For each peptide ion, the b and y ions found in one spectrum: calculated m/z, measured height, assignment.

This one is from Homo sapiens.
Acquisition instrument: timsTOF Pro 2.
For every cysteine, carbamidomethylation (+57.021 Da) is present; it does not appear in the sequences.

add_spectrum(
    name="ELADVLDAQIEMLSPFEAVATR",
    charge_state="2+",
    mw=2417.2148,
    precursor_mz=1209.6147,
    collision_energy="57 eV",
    mz_array=[314.171,347.204,429.198,446.272,517.309,528.266,641.350,646.352,756.377,793.420,827.415,890.473,955.473,977.505,1068.557,1090.589,1197.600,1221.630,1350.672,1441.724,1463.756],
    intensity_array=[50,62,60,38,52,54,60,53,79,60,49,46,47,100,54,50,40,34,30,58,34],
    assignment=["b3+","y3+","b4+","y4+","y5+","b5+","b6+","y6+","b7+","y7+","b8+","y8+","b9+","y9+","b10+","y10+","b11+","y11+","y12+","b13+","y13+"]
)

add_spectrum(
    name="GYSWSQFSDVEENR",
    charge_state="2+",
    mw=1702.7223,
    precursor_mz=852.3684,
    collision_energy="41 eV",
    mz_array=[418.204,494.203,547.247,581.235,646.315,709.294,761.342,848.374,856.362,995.443,1123.501,1157.490,1210.533],
    intensity_array=[35,20,100,23,20,40,19,47,24,56,24,28,5],
    assignment=["y3+","b4+","y4+","b5+","y5+","b6+","y6+","y7+","b7+","y8+","y9+","b10+","y10+"]
)

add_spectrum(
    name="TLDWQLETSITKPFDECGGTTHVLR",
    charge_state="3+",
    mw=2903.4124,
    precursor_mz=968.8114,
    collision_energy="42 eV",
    mz_array=[392.227,516.245,644.304,744.849,757.388,783.447,840.469,859.420,886.430,888.446,915.962,959.478,987.478,1010.002,1074.510,1074.523,1131.065,1195.094,1288.642,1488.690],
    intensity_array=[65,34,22,100,47,47,26,79,84,62,33,46,55,56,47,70,33,81,33,39],
    assignment=["y7++","b4+","b5+","y13++","b6+","y7+","y8+","y15++","b7+","b15++","y16++","y17++","b8+","y18++","b9+","y19++","y20++","y21++","b11+","y13+"]
)

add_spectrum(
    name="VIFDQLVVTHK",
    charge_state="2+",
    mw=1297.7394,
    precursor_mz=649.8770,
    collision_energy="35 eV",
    mz_array=[385.219,475.255,484.288,583.356,603.314,696.440,716.398,824.499,939.526,1086.594,1199.678],
    intensity_array=[100,88,26,39,81,49,48,33,51,94,30],
    assignment=["y3+","b4+","y4+","y5+","b5+","y6+","b6+","y7+","y8+","y9+","y10+"]
)

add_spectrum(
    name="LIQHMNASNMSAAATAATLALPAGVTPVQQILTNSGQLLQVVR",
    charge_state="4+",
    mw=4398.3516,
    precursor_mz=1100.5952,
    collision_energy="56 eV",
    mz_array=[428.274,492.293,500.301,501.314,570.768,614.284,623.333,649.803,685.321,720.840,737.376,771.364,808.413,855.541,892.925,895.445,912.562,947.049,999.595,1009.488,1113.637,1140.529,1216.205,1327.769,1440.672],
    intensity_array=[54,49,48,23,57,100,70,67,51,70,30,76,31,49,73,55,40,52,13,39,49,34,34,56,25],
    assignment=["y7++","b4+","y9++","y4+","b10++","b11++","b5+","b12++","b13++","b14++","b6+","b15++","b7+","y7+","b18++","b8+","y8+","y17++","y9+","b9+","y10+","b10+","y23++","y12+","b14+"]
)

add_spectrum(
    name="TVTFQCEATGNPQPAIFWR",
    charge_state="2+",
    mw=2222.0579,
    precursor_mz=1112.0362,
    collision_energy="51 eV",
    mz_array=[361.198,508.267,577.298,621.351,692.388,789.441,917.499,1014.552,1038.456,1128.595,1209.521,1286.664],
    intensity_array=[56,27,100,51,63,73,34,79,57,37,29,52],
    assignment=["y2+","y3+","b5+","y4+","y5+","y6+","y7+","y8+","b9+","y9+","b11+","y11+"]
)

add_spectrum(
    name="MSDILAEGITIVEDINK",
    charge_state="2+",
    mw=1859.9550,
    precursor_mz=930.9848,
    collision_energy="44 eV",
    mz_array=[334.107,447.191,489.267,560.275,618.309,631.312,717.378,760.355,817.376,830.462,930.460,931.509,1031.508,1044.594,1101.615,1230.658,1301.695,1414.779,1642.890],
    intensity_array=[49,100,38,17,35,32,44,38,34,21,46,52,73,41,28,58,67,27,49],
    assignment=["b3+","b4+","y4+","b5+","y5+","b6+","y6+","b7+","b8+","y7+","b9+","y8+","b10+","y9+","y10+","y11+","y12+","y13+","y15+"]
)

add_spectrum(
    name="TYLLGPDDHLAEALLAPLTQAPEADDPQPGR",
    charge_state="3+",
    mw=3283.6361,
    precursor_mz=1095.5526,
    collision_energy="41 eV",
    mz_array=[265.118,329.193,378.202,491.286,541.249,554.305,576.768,640.797,669.331,691.321,698.841,755.383,784.358,796.389,811.925,831.908,847.443,855.396,895.970,1003.036,1067.065,1081.491,1102.583,1152.528,1196.595,1263.135,1280.587,1381.634,1397.686,1494.718,1591.771,1622.842,1662.808],
    intensity_array=[52,32,30,23,34,25,29,23,12,41,47,30,31,41,29,37,100,16,24,38,22,42,44,85,20,3,18,25,24,8,21,28,3],
    assignment=["b2+","y3+","b3+","b4+","y10++","y5+","y11++","y12++","y6+","y13++","b13++","b14++","y7+","y15++","b15++","y16++","b16++","y8+","b17++","b19++","b20++","y10+","b21++","y11+","b11+","y24++","y12+","y13+","y27++","y14+","y15+","b15+","y16+"]
)

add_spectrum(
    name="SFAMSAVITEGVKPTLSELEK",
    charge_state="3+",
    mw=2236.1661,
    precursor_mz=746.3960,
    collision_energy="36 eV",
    mz_array=[276.155,306.145,389.239,437.185,522.800,595.254,605.314,665.367,694.323,715.891,718.398,772.432,821.967,857.485,901.001,916.499,966.522,1002.040,1044.594,1143.662,1200.683,1430.774,1543.858],
    intensity_array=[43,42,25,56,100,41,63,44,56,59,43,68,52,29,77,40,33,87,24,25,80,57,28],
    assignment=["y2+","b3+","y3+","b4+","y9++","b6+","y5+","y12++","b7+","y13++","y6+","y14++","y15++","y16++","y17++","y8+","y18++","y19++","y9+","y10+","y11+","y13+","y14+"]
)

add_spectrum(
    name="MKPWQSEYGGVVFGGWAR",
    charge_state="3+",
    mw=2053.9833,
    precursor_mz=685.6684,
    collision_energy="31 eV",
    mz_array=[489.257,546.278,649.320,671.333,692.836,693.347,758.365,792.415,905.424,948.505,1005.526,1050.471,1164.514,1263.583,1362.651],
    intensity_array=[8,44,85,97,66,100,71,60,58,56,52,45,34,56,43],
    assignment=["y4+","y5+","y12++","b5+","y13++","y6+","b6+","y7+","b16++","y9+","y10+","b8+","b10+","b11+","b12+"]
)